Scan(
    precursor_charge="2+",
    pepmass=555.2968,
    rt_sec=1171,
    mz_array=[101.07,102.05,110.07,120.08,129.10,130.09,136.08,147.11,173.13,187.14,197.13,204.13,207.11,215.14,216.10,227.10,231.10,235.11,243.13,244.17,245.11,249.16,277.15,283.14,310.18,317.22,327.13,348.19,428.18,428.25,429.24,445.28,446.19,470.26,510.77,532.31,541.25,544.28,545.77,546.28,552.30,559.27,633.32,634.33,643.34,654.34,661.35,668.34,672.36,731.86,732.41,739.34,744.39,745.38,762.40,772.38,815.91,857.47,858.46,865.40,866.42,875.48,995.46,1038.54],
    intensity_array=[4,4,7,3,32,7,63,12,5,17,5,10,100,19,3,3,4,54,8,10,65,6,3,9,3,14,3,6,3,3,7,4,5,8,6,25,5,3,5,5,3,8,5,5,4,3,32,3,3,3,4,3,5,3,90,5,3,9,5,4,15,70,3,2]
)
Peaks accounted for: 147.11 y1, 204.13 y2, 317.22 y3, 445.28 y4, 532.31 y5, 661.35 y6, 762.40 y7, 875.48 y8, 1038.54 y9, 235.11 b2, 348.19 b3, 129.10 y1-H2O, 130.09 y1-NH3, 428.25 y4-NH3, 643.34 y6-H2O, 744.39 y7-H2O, 745.38 y7-NH3, 857.47 y8-H2O, 858.46 y8-NH3, 429.24 y8-H2O^2, 510.77 y9-H2O^2, 207.11 a2, 187.14 internal LT-CO, 197.13 internal LT-H2O, 215.14 internal LT, 216.10 internal SQ, 231.10 internal TE, 249.16 internal YL-CO, 277.15 internal YL, 446.19 internal TESQ, 101.07 imm Q, 102.05 imm E, 136.08 imm Y
ID: AYLTESQLGK
Posterior probability: 0.99
PTMs: none | Molecular formula: C49H80N12O17 | Calculated monoisotopic mass: 1108.5764 Da | Explained intensity: 75% | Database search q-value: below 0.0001 | Species: Akkermansia muciniphila

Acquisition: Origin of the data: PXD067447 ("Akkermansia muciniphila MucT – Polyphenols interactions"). The sample derives from Akkermansia muciniphila ATCC BAA-835. Experimental condition: strain: MucT (ATCC BAA-835); material: cells; medium: basal medium; treatment: vehicle control; time: 12 h. Proteins were subjected to digestion with trypsin. Recorded with HCD fragmentation (instrument: Orbitrap Exploris 480).